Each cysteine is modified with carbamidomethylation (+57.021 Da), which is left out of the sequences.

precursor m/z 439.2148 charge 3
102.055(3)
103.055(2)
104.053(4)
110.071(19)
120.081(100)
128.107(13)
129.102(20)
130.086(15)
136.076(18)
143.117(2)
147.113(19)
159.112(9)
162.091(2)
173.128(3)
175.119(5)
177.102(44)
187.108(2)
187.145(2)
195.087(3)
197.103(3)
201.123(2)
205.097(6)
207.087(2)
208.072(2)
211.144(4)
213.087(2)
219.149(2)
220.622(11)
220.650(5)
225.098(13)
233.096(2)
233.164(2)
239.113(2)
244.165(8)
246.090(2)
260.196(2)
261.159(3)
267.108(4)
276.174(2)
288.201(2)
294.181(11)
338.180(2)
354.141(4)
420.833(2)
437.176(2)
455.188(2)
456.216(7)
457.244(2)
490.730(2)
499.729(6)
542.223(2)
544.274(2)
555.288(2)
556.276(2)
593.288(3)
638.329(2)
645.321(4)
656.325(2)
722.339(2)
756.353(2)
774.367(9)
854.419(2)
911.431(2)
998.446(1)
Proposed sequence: GFISHETSYFK, secure, 99%
Chemical formula: C62H86N14O18 | Share of listed intensity explained: 76% | Neutral mass: 1314.623 Da
Labelled peaks:
102.055(3) = Imm-E
103.055(2) = ?
104.053(4) = ?
110.071(19) = Imm-H
120.081(100) = Imm-F
128.107(13) = ?
129.102(20) = y1-H2O
130.086(15) = y1-NH3
136.076(18) = Imm-Y
143.117(2) = ?
147.113(19) = y1
159.112(9) = ?
162.091(2) = ?
173.128(3) = int IS-CO
175.119(5) = ?
177.102(44) = a2
187.108(2) = ?
187.145(2) = ?
195.087(3) = ?
197.103(3) = int SH-CO
201.123(2) = int IS
205.097(6) = b2
207.087(2) = int SH-H2O
208.072(2) = ?
211.144(4) = ?
213.087(2) = ?
219.149(2) = ?
220.622(11) = ?
220.650(5) = ?
225.098(13) = int SH
233.096(2) = ?
233.164(2) = int FI-CO
239.113(2) = int HE-CO
244.165(8) = ?
246.090(2) = ?
260.196(2) = ?
261.159(3) = int FI
267.108(4) = int HE
276.174(2) = ?
288.201(2) = ?
294.181(11) = y2
338.180(2) = int ISH
354.141(4) = int SHE
420.833(2) = ?
437.176(2) = ?
455.188(2) = int SHET
456.216(7) = y7++
457.244(2) = y3
490.730(2) = y8-H2O++
499.729(6) = y8++
542.223(2) = ?
544.274(2) = y4
555.288(2) = ?
556.276(2) = y9++
593.288(3) = ?
638.329(2) = ?
645.321(4) = y5
656.325(2) = ?
722.339(2) = ?
756.353(2) = y6-H2O
774.367(9) = y6
854.419(2) = ?
911.431(2) = y7
998.446(1) = y8

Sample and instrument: This sample is of Plasmodium falciparum 3D7 origin. Sample details: material: asexual blood-stage parasites (saponin-isolated); genotype: PfCullin-2-cDDHA knock-in (HA-tagged); treatment: bait PfCullin-2-HA; extract: anti-HA immunoprecipitate. Protein digestion was performed with trypsin. Acquired on Q Exactive HF with HCD.